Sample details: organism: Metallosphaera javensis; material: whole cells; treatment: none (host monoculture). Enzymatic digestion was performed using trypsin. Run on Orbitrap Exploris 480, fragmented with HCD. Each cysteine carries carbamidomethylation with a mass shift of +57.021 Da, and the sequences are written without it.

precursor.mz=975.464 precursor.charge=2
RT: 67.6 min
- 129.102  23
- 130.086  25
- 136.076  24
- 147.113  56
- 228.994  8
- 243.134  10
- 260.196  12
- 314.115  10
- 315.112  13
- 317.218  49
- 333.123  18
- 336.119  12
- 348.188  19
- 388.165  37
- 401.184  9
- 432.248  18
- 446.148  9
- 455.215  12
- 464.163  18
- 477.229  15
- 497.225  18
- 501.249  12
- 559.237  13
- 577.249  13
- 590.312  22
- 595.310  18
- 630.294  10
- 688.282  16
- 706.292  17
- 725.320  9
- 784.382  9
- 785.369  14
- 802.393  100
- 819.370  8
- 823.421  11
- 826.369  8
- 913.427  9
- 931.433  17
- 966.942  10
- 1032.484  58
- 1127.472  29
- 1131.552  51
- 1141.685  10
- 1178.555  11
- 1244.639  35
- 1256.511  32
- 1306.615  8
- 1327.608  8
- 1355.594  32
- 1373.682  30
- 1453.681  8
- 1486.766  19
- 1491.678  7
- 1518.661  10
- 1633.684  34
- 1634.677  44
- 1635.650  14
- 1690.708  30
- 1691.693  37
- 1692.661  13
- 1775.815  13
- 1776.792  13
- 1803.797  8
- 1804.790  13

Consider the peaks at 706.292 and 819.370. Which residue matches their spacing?
The two peaks differ by 113.078; this matches leucine or isoleucine (L/I), residue mass 113.084.

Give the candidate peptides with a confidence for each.
1. SGMGMLEIVTEPDLENSK, confident, 99%

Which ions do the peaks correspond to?
147.113 (y1) | 348.188 (y3) | 477.229 (y4) | 590.312 (y5) | 802.393 (y7) | 931.433 (y8) | 1032.484 (y9) | 1131.552 (y10) | 1244.639 (y11) | 1373.682 (y12) | 1486.766 (y13) | 333.123 (b4) | 464.163 (b5) | 577.249 (b6) | 706.292 (b7) | 819.370 (b8) | 1803.797 (b17) | 129.102 (y1-H2O) | 130.086 (y1-NH3) | 784.382 (y7-H2O) | 785.369 (y7-NH3) | 913.427 (y8-H2O) | 315.112 (b4-H2O) | 446.148 (b5-H2O) | 559.237 (b6-H2O) | 688.282 (b7-H2O) | 1775.815 (a17) | 966.942 (p-NH3^2) | 243.134 (LE internal) | 455.215 (EPDL internal) | 1804.790 (b17 13C)

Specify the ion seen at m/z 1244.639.
The ion y11 accounts for m/z 1244.639: the last 11 residues (IVTEPDLENSK), charge 1+.

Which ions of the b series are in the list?
b4, b5, b6, b7, b8 and b17.

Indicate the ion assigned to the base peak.
m/z 802.393, ion y7, the last 7 residues (PDLENSK), charge 1+.